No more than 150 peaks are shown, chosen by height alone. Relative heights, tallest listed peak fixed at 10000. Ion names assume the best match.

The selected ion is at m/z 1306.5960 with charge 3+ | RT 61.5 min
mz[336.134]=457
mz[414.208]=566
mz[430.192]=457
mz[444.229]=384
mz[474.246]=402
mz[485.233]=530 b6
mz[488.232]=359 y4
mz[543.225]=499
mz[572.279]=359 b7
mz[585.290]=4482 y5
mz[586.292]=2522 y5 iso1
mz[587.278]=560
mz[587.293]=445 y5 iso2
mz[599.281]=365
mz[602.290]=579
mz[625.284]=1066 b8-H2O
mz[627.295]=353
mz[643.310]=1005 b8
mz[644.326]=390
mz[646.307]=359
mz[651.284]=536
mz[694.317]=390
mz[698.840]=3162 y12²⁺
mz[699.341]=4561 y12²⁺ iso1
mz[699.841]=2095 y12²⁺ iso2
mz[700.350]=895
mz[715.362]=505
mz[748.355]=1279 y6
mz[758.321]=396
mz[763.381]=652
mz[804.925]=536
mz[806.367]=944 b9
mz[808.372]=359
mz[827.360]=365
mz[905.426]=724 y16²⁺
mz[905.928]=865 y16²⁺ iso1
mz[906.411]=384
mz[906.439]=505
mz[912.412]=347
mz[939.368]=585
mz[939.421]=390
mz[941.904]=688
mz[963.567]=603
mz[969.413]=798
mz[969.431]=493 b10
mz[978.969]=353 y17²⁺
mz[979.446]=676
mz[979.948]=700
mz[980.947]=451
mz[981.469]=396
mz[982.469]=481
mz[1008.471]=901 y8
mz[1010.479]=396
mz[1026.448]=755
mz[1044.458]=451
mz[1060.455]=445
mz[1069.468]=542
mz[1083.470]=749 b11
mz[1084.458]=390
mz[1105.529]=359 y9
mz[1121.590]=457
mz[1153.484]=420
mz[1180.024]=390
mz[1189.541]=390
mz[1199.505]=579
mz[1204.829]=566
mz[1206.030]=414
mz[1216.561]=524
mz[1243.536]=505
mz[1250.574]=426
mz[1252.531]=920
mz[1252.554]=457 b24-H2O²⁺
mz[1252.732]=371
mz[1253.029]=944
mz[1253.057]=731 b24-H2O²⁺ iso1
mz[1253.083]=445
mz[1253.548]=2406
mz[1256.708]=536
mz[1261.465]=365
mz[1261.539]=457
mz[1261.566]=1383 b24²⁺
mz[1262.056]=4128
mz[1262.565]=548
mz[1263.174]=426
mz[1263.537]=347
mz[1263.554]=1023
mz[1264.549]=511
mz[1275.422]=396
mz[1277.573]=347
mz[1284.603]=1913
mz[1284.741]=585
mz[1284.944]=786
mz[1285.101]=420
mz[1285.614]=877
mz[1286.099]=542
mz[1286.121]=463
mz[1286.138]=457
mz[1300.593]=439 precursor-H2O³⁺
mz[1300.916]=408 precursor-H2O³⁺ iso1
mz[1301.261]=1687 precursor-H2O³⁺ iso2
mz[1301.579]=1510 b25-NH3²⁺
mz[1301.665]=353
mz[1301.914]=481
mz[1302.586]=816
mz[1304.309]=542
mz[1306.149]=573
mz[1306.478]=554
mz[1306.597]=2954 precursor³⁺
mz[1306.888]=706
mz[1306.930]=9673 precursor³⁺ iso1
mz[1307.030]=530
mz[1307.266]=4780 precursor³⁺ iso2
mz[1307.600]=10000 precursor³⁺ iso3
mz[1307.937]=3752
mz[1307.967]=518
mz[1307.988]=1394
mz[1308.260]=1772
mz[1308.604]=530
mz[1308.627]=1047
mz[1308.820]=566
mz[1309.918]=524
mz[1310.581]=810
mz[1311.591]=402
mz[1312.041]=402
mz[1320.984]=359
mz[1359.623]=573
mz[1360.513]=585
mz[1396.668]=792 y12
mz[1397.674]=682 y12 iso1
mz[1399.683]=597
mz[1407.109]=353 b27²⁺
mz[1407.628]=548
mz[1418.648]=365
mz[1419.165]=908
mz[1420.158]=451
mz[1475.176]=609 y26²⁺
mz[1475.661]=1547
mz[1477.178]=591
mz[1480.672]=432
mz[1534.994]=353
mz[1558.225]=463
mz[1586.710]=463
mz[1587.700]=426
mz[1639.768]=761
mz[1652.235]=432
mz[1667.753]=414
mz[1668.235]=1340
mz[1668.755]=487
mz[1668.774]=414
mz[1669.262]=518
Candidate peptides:
1) AAEAAASAYYNPGNPHNVYM(ox)PTSQPPPPPYYPPEDK [90%]
Elemental formula: C178H249N43O56S | Precursor error: -0.4 ppm | Matched intensity: 46% | Cleavages seen: 14 of 35 | Protein's organism: Homo sapiens | Measured neutral mass: 3916.766 Da | Residues the ladder does not order: A1-A6, P12-Y19, P21-Q24, P29-Y30, P33-K36

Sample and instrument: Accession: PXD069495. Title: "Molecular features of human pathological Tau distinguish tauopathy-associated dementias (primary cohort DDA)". The biological source of the sample is Homo sapiens. Experimental condition: material: cerebral cortex; clinical group: chronic traumatic encephalopathy; extract: sarkosyl-insoluble fraction. Peptides were produced with trypsin as the protease. Instrument of acquisition: timsTOF Pro.